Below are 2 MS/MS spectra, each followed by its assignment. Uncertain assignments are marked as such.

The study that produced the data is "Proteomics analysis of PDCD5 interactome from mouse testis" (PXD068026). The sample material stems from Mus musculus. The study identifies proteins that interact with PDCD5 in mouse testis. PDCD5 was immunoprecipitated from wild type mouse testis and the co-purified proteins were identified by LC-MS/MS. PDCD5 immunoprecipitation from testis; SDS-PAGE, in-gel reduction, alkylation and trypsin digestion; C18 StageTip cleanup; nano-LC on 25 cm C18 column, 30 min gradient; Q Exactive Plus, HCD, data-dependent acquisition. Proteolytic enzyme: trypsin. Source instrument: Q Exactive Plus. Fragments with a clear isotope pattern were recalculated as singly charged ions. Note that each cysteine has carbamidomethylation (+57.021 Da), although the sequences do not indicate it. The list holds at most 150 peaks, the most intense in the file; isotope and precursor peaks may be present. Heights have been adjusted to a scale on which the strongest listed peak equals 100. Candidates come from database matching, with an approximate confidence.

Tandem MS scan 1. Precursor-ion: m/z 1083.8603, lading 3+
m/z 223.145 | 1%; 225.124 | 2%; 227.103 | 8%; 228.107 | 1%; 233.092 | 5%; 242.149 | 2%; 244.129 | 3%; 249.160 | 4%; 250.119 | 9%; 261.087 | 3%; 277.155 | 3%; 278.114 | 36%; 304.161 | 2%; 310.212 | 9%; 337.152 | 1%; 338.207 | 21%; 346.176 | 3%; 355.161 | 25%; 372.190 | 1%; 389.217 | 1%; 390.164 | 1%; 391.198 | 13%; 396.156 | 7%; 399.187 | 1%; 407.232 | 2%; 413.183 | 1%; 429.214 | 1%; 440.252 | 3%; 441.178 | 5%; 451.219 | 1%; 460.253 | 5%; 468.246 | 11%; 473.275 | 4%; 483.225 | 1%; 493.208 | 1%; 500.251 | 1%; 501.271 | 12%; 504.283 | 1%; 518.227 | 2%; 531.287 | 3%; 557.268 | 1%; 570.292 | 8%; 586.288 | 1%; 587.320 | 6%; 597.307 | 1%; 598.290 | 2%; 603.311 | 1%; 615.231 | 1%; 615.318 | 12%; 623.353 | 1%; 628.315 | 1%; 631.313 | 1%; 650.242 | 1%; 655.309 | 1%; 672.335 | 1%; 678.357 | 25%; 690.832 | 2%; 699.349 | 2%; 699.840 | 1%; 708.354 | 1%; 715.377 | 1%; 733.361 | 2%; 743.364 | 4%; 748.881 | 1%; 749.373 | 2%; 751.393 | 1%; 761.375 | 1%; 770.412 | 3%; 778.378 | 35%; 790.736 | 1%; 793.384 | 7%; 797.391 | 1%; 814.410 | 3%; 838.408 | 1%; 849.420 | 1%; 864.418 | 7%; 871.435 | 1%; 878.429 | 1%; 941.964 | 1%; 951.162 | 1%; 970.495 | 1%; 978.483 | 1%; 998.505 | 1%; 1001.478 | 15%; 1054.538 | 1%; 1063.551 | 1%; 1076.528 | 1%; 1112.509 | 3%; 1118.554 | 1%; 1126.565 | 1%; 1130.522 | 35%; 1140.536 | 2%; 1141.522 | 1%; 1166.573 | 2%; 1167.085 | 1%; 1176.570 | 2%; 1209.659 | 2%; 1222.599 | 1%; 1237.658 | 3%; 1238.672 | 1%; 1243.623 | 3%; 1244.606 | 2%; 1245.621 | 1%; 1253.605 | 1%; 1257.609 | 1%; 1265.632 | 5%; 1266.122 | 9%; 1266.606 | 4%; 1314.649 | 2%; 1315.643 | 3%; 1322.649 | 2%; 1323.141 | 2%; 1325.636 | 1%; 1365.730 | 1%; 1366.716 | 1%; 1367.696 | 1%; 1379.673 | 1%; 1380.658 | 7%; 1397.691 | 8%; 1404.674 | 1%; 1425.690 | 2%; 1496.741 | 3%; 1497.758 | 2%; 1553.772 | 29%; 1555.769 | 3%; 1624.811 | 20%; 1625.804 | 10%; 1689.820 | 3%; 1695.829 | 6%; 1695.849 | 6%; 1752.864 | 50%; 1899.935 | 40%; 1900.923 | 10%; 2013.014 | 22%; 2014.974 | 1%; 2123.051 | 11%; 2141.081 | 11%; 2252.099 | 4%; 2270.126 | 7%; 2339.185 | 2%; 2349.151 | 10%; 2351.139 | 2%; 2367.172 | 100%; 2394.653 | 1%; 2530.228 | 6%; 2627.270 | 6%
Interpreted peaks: 407.232 y3 +PYK | 770.412 y6 +LYS | 998.505 y8 +NN | 1899.935 y16 | 1496.741 y26++ | 372.190 b4 | 615.318 b7 +VSG | 849.420 b9 +SF | 1063.551 b11 +TL | 733.361 b14++ +MRD | 2252.099 b21 | 1126.565 b21++ | 1425.690 y12-NH3 | 2123.051 y18-CH4SO | 2530.228 y21-H2O | 1265.632 y21-H2O++ | 355.161 b4-NH3 | 597.307 b7-H2O | 598.290 b7-NH3 | 1176.570 b12-H2O | 2349.151 b22-NH3 | 587.320 a7 | 1900.923 y16 13C
Possible sequences:
#1 LSGNVSGSFTLMRDERGLPSM[Oxidation]NNLYSPYK (possible)
#2 LSGNVSGSFTLM[Oxidation]RDERGLPSMNNLYSPYK (unlikely)

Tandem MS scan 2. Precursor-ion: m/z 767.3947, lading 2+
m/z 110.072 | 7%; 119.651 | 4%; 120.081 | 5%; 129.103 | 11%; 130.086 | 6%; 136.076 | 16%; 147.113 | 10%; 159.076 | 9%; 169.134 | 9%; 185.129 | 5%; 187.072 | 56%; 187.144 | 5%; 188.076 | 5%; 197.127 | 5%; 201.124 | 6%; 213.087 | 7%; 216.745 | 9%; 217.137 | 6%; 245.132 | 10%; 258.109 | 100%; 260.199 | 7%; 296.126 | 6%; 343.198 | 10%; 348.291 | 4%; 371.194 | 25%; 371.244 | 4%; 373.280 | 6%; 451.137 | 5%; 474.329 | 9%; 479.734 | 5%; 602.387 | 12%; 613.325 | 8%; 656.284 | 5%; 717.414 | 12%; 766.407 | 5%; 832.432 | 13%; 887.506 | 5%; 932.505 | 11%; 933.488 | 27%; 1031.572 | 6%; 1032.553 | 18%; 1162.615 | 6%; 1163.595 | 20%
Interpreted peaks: 147.113 y1 +K | 260.199 y2 +L | 373.280 y3 +I | 474.329 y4 +T | 602.387 y6 +GA | 717.414 y7 +D | 932.505 y9 +TN | 129.103 y1-H2O | 130.086 y1-NH3
Possible sequences:
#1 [Acetyl]-MDVTITNDGATILK (probable)
Intensity explained: 16% | Bond coverage: 7 of 13 | From protein: Isoform 2 of T-complex protein 1 subunit alpha (Tcp1, P11983-2)